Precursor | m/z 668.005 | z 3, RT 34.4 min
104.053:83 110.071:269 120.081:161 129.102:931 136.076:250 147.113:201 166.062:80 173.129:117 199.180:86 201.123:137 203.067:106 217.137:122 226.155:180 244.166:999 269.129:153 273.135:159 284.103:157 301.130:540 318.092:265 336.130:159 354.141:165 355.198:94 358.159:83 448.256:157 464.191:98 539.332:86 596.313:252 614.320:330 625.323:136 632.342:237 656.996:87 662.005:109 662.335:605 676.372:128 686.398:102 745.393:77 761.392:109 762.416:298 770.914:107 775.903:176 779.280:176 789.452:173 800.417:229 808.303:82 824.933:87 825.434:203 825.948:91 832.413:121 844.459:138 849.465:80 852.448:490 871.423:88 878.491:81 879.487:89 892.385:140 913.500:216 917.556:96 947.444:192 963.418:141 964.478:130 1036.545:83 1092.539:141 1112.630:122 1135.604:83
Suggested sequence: ESHVDEEMKKILDGFPK
Conf.: fairly confident, 90%
Mods: none
Formula: C88H140N22O29S
Intensity explained: 37%
Backbone bonds with an ion: 6 of 16
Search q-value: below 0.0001
Order not fixed by the main ion series: E1-H3, V4-K10, L12-D13, G14-F15
Fragment annotation:
* 147.113 = y(1) +K
* 244.166 = y(2) +P
* 448.256 = y(4) +GF
* 676.372 = y(6) +LD
* 789.452 = y(7) +I
* 824.933 = y(14)++
* 354.141 = b(3) +ESH
* 129.102 = y(1)-H2O
* 226.155 = y(2)-H2O
* 336.130 = b(3)-H2O
* 662.005 = parent-H2O+++
* 662.335 = parent-NH3+++
* 104.053 = imm M
* 110.071 = imm H
* 120.081 = imm F

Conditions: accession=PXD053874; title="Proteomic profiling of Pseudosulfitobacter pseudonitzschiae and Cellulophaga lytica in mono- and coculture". The study covers Cellulophaga lytica and Pseudosulfitobacter pseudonitzschiae. The sample: material: cells from agar colonies; medium: RMAR agar (1.2% agar). The sample was digested using trypsin. Setup: Orbitrap Exploris 480, HCD.